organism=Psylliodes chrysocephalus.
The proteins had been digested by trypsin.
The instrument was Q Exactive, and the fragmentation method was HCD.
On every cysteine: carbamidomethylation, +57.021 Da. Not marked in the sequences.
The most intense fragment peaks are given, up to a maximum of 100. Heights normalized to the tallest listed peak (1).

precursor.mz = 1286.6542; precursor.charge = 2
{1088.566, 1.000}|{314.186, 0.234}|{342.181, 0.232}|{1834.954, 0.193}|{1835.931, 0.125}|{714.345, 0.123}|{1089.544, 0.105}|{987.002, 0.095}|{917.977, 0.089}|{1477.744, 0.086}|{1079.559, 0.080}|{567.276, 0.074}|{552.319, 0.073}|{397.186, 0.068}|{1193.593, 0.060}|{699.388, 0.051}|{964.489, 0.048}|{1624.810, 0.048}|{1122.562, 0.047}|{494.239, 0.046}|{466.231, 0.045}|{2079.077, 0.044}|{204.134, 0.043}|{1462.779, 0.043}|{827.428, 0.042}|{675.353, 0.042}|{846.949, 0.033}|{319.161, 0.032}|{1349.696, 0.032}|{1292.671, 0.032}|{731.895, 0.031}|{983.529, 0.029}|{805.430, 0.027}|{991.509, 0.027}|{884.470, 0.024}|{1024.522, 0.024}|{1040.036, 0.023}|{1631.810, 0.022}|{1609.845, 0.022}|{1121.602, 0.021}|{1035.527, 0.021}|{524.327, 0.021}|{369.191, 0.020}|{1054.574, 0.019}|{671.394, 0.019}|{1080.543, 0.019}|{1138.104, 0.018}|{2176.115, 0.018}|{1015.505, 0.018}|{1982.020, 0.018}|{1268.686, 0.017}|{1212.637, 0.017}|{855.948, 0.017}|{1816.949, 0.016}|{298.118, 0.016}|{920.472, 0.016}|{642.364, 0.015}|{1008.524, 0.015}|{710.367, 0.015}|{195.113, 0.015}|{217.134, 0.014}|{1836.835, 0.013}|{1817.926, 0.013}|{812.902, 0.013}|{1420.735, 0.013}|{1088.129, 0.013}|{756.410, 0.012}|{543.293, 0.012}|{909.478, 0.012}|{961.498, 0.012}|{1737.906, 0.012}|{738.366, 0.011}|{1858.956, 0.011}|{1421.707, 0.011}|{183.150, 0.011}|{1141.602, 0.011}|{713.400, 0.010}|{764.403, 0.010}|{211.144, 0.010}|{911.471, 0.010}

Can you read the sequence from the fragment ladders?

The precursor is at m/z 1286.6542, its charge is 2+, and its neutral mass is 2571.294 Da.

The y-ion series, read from the C-terminus, with a start of 19.018 (water plus a proton):
y2 204.134: +185.116 = possibly G + K (order not shown)
y3 319.161: +115.027 = D
y4 466.231: +147.070 = F
y5 567.276: +101.045 = T
y6 714.345: +147.069 = F
y7 827.428: +113.083 = L/I
y8 964.489: +137.061 = H
y9 1035.527: +71.038 = A
y10 1122.562: +87.035 = S
y11 1193.593: +71.031 = A
y12 1292.671: +99.078 = V
y13 1420.735: +128.064 = Q
y14 1477.744: +57.009 = G
y15 1624.810: +147.066 = F
y16 1737.906: +113.096 = L/I
y17 1834.954: +97.048 = P
y18 1982.020: +147.066 = F
y19 2079.077: +97.057 = P
y20 2176.115: +97.038 = P
Last y -> MH+ (whole peptide): 396.19 = a gap of unknown composition

b ions in order from the N-terminus, measured from a proton (1.007):
b? 298.118: +297.111 = a gap of unknown composition
b? 397.186: +99.068 = V
b? 494.239: +97.053 = P
b? 738.366: +244.127 = possibly F + P, or L/I + M (order not shown)
b? 1858.956: +1120.590 = a gap of unknown composition

From these steps alone: [297.111 Da]VPPFPLFGQVASAHLFTFD[185.116 Da]. Any L could be I.

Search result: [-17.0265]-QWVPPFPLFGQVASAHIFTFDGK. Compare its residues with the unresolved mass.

Gap 297.111 -> [-17.0265]-QW (297.111)
Gap 185.116 -> GK (185.116)
Whole peptide: calculated 2571.295 Da, measured 2571.294.

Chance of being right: 99%
Assigned peaks: 204.13: y2 | 319.16: y3 | 466.23: y4 | 567.28: y5 | 714.35: y6 | 827.43: y7 | 964.49: y8 | 1035.53: y9 | 1122.56: y10 | 1193.59: y11 | 1292.67: y12 | 1420.74: y13 | 1477.74: y14 | 1624.81: y15 | 812.90: y15²⁺ | 1737.91: y16 | 1834.95: y17 | 917.98: y17²⁺ | 1982.02: y18 | 991.51: y18²⁺ | 2079.08: y19 | 1040.04: y19²⁺ | 2176.12: y20 | 1088.57: y20²⁺ | 1138.10: y21²⁺ | 298.12: b2 | 397.19: b3 | 494.24: b4 | 738.37: b6 | 1858.96: b17 | 1816.95: y17-H2O | 1817.93: y17-NH3 | 909.48: y17-NH3²⁺ | 1079.56: y20-H2O²⁺ | 369.19: a3 | 710.37: a6 | 183.15: PL-CO internal | 195.11: PP internal | 211.14: PL internal | 342.18: PPF internal | 543.29: PLFGQ internal | 552.32: PPFPL internal | 642.36: PLFGQV internal | 699.39: PPFPLF internal